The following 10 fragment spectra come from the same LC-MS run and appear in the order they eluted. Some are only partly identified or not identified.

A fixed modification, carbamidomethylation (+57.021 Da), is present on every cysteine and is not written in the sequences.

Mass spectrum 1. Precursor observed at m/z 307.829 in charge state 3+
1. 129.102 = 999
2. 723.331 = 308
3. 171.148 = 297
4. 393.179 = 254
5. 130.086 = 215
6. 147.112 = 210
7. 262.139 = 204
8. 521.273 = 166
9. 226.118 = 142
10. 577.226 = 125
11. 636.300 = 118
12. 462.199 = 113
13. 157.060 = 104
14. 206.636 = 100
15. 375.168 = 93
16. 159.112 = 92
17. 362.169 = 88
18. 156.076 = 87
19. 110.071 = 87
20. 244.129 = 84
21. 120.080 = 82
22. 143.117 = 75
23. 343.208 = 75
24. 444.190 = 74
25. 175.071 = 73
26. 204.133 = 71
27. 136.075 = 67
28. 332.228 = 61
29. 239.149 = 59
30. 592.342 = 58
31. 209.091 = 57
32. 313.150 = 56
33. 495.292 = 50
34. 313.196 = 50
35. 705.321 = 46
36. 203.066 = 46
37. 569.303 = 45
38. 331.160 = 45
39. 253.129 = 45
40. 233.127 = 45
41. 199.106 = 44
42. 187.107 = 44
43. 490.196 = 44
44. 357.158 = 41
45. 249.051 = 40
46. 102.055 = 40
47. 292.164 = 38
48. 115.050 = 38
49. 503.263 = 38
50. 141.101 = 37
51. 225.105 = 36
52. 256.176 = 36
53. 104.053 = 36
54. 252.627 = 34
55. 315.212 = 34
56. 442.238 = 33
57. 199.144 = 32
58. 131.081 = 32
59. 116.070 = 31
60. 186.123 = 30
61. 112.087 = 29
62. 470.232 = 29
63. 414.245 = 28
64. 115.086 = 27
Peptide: VVSDKMDK, 98%
What each peak is:
  129.102 y1-H2O
  723.331 y6
  171.148 a2
  393.179 y3
  130.086 y1-NH3
  147.112 y1
  262.139 y2
  521.273 y4
  636.300 y5
  462.199 internal-SDKM
  375.168 y3-H2O
  362.169 y6++
  244.129 y2-H2O
  313.150 internal-SDK-H2O
  705.321 y6-H2O
  331.160 internal-SDK
  490.196 internal-DKMD
  503.263 y4-H2O
  104.053 M immonium
  252.627 y4-NH3++
  199.144 b2
Probably co-isolated: AVRSPEPYKGK (4+, m/z 308.68): y2 204.133, y3 332.228, b4 414.245, y4 495.292, y5 592.342

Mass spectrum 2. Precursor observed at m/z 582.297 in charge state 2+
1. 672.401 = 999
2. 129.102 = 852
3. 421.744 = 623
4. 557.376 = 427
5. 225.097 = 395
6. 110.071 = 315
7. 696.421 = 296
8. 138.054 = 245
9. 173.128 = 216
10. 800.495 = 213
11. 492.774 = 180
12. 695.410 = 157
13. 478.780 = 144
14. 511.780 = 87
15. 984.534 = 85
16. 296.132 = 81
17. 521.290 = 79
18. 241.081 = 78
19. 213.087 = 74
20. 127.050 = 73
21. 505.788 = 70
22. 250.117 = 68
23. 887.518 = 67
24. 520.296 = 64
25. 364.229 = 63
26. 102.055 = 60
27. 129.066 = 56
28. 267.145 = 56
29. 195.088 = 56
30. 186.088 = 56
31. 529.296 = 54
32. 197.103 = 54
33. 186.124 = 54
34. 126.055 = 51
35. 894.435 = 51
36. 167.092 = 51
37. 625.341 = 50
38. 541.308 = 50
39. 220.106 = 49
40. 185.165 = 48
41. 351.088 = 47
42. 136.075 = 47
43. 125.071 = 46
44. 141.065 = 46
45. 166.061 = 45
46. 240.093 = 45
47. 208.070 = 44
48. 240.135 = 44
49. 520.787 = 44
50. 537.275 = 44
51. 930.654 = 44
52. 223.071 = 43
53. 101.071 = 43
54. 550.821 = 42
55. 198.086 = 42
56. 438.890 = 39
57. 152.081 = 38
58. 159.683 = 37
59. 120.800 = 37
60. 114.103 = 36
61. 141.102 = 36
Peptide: no peptide assigned

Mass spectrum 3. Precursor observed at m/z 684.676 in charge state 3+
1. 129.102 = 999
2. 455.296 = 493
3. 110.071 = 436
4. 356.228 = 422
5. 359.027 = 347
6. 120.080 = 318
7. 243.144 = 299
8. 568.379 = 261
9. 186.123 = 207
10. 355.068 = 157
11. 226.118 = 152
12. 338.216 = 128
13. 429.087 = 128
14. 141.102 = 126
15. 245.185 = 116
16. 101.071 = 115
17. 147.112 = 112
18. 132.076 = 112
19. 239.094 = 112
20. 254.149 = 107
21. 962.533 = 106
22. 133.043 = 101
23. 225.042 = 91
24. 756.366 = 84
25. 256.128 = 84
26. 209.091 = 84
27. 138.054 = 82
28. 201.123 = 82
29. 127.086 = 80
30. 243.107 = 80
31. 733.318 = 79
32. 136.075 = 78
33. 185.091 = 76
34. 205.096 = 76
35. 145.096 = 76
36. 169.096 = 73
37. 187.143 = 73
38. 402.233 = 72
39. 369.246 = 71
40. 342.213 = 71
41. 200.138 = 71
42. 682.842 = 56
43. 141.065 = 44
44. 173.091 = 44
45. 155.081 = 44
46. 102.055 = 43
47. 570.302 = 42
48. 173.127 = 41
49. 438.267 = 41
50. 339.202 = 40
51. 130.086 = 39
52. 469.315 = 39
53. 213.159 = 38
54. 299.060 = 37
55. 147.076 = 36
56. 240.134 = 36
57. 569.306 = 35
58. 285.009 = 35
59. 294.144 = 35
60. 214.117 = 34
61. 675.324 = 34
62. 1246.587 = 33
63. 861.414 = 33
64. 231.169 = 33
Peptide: TAKTLQGFQSEKTGSGHFGA, 80% / something else, 20%
What each peak is:
  110.071 H immonium
  120.080 F immonium
  101.071 Q immonium
  733.318 y8
  145.096 a2
  402.233 b4
  173.091 b2
  155.081 b2-H2O
  102.055 E immonium
  147.076 y2
  294.144 y3
  861.414 y9

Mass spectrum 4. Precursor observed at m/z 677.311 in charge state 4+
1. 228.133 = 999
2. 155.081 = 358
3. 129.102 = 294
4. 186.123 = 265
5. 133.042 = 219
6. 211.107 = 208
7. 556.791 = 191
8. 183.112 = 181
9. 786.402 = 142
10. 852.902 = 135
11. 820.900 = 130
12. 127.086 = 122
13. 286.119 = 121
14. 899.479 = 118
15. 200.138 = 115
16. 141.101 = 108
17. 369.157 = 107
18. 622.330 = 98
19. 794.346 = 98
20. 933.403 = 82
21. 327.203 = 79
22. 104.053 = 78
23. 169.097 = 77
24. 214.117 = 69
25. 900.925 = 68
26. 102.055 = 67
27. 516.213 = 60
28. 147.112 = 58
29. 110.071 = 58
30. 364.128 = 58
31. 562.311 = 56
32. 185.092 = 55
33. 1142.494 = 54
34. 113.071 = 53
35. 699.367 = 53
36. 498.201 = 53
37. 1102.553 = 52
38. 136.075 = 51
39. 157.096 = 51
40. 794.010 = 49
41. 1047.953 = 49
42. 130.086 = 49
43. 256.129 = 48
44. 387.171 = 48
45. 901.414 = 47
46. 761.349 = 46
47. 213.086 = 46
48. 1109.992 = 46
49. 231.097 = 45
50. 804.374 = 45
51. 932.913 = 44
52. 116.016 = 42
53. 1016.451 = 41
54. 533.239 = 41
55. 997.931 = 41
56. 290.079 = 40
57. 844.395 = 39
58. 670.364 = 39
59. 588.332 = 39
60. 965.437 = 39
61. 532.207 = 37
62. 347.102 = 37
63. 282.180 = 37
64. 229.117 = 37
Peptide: LNVPGMTECPSCGEM(ox)KLSHRVCK, 99%
What each peak is:
  228.133 b2
  129.102 y1-H2O
  133.042 C(cam) immonium
  211.107 b2-NH3
  786.402 y6
  852.902 y14++
  820.900 y14-CH4SO++
  286.119 internal-PGM
  899.479 y7
  200.138 a2
  794.346 y20+++ 13C
  327.203 b3
  104.053 M immonium
  102.055 E immonium
  516.213 internal-PGMTE
  147.112 y1
  110.071 H immonium
  562.311 y4
  1142.494 b20-NH3++
  699.367 y5
  794.010 y20+++
  1047.953 y17++
  130.086 y1-NH3
  387.171 internal-PGMT
  804.374 y13++
  932.913 y15++
  844.395 y14-NH3++
  347.102 internal-CGE

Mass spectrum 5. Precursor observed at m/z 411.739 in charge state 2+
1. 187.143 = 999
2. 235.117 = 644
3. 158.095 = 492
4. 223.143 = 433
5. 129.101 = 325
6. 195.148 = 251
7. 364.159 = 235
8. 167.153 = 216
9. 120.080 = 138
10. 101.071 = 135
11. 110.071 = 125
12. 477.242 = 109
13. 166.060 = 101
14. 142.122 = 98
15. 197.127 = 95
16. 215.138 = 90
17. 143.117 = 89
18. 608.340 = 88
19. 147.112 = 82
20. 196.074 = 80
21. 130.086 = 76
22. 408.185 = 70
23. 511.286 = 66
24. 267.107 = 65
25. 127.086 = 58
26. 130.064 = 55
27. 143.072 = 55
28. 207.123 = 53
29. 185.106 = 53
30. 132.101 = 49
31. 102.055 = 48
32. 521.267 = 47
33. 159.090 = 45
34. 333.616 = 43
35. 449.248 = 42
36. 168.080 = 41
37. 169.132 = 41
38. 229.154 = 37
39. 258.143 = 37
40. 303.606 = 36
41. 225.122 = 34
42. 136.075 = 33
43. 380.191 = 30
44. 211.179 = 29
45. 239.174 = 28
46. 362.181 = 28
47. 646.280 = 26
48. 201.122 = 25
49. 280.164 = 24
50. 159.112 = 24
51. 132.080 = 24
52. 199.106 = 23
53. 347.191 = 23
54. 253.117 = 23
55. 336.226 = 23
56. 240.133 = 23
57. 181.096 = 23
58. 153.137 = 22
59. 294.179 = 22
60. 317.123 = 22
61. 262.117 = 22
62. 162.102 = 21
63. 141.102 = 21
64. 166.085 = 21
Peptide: unknown

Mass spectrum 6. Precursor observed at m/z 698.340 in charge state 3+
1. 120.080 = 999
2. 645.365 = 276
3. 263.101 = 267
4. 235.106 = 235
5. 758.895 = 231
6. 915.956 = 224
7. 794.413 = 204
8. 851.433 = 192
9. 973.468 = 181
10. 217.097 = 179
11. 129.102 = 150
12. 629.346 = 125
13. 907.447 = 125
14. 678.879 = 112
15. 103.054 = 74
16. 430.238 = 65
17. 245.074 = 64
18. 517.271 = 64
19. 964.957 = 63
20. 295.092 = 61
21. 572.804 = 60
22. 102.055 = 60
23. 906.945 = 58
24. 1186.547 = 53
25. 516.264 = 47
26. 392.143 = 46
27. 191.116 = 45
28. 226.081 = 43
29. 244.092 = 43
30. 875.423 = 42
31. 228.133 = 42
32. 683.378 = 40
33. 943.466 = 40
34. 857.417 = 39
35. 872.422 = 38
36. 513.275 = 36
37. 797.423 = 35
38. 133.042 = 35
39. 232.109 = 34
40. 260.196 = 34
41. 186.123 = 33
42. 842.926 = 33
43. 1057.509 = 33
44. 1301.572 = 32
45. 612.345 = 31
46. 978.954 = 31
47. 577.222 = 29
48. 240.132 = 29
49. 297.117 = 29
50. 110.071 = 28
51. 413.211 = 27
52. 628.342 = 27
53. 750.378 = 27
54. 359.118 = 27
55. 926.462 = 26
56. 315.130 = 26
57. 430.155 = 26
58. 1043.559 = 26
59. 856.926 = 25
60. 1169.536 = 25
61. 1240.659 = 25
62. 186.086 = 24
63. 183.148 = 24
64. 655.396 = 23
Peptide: unknown

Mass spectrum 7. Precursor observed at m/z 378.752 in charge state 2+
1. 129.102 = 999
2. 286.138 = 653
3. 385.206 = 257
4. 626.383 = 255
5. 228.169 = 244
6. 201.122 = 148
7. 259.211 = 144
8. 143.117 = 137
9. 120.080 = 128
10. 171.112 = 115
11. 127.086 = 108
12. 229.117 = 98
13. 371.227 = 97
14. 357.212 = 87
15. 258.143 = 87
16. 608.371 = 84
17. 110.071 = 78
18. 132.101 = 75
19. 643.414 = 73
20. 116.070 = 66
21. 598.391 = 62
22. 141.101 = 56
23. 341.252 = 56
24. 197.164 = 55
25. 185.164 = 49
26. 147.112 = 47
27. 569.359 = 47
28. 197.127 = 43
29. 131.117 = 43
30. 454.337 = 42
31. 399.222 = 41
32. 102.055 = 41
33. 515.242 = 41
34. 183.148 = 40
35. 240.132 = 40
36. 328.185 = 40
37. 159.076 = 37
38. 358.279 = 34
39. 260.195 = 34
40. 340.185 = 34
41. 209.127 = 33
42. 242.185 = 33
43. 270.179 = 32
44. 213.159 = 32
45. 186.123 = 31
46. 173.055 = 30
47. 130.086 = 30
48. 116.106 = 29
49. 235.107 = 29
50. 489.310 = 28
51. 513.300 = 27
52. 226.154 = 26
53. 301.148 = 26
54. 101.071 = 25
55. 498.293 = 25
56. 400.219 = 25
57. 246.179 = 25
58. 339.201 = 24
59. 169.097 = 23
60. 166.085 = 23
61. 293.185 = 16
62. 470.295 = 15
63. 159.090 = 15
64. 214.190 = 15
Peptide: no confident match

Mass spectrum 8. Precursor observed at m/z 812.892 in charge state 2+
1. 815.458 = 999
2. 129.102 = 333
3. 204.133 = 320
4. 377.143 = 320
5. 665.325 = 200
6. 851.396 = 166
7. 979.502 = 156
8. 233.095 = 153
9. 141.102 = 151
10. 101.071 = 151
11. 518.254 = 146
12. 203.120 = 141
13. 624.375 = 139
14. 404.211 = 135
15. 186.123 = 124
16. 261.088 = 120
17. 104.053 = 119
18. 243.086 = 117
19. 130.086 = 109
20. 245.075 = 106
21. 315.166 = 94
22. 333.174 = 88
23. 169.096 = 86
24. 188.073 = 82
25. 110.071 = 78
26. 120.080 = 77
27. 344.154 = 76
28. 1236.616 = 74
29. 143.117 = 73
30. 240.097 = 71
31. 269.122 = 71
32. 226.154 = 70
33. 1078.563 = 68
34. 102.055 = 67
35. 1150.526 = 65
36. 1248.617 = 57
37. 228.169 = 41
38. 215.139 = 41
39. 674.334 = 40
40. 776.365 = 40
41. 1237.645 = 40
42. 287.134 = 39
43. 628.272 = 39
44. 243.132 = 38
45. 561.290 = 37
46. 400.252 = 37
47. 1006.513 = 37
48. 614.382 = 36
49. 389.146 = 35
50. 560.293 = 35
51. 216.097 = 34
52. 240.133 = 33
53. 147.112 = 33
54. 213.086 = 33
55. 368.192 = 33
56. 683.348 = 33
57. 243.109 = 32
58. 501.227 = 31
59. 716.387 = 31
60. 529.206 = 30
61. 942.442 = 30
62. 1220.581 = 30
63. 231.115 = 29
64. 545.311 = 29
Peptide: (ac)-M(ox)AQEKVFPMTAEGK, 85% / something else, 15%
What each peak is:
  129.102 y1-H2O
  204.133 y2
  233.095 a2
  101.071 Q immonium
  404.211 y4
  186.123 y2-H2O
  261.088 b2
  104.053 M immonium
  130.086 y1-NH3
  315.166 y3-H2O
  333.174 y3
  120.080 F immonium
  1236.616 y11
  102.055 E immonium
  674.334 y12-NH3++
  628.272 b5-H2O
  389.146 b3
  147.112 y1

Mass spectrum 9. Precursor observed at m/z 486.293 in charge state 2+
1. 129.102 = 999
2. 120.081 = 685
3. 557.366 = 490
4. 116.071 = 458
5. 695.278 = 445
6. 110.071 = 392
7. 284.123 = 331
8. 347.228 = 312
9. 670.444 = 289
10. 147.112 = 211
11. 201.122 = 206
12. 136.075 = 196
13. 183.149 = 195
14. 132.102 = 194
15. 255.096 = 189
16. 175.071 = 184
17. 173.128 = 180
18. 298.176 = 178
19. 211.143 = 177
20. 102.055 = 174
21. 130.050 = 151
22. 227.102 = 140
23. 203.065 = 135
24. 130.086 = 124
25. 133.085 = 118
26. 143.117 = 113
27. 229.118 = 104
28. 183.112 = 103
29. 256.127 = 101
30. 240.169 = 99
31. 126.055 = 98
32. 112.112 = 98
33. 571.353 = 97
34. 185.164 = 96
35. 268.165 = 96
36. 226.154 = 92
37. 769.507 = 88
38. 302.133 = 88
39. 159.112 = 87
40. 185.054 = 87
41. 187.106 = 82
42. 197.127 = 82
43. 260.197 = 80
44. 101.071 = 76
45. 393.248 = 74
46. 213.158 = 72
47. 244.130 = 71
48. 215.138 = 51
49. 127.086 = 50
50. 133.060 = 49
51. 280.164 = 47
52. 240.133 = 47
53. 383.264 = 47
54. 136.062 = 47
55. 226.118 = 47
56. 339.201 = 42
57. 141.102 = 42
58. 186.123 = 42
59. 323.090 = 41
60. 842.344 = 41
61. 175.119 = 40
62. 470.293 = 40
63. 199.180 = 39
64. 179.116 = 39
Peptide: DSVLPISLK, 90%
What each peak is:
  129.102 y1-H2O
  557.366 y5
  284.123 b3-H2O
  347.228 y3
  670.444 y6
  147.112 y1
  175.071 a2
  298.176 internal-PIS
  203.065 b2
  130.086 y1-NH3
  769.507 y7
  302.133 b3
  185.054 b2-H2O
  260.197 y2
  280.164 internal-PIS-H2O

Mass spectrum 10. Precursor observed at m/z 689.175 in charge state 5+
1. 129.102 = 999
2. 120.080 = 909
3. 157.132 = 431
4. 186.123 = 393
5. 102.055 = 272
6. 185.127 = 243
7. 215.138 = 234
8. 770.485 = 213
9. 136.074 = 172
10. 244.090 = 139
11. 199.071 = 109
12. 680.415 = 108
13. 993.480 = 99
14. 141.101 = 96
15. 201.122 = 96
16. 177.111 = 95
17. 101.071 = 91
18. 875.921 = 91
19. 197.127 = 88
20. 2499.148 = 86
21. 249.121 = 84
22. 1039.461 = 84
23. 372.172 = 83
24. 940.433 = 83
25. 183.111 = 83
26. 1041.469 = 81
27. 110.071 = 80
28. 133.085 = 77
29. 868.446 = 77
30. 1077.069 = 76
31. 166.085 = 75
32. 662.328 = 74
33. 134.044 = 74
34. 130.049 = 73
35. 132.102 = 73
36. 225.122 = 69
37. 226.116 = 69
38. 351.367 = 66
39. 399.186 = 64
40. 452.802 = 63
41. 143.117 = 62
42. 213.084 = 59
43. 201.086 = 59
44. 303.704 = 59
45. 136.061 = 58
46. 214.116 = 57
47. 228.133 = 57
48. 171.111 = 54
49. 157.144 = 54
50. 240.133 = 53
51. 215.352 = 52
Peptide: not identified

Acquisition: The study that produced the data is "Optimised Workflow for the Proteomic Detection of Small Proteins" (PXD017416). The material is from Bacillus subtilis subsp. subtilis str. 168. The sample: strain: 168 trp+; material: cells (intracellular proteins); extract: Lys-C digest; method: Q Exactive, HCD. Dissociation method: HCD.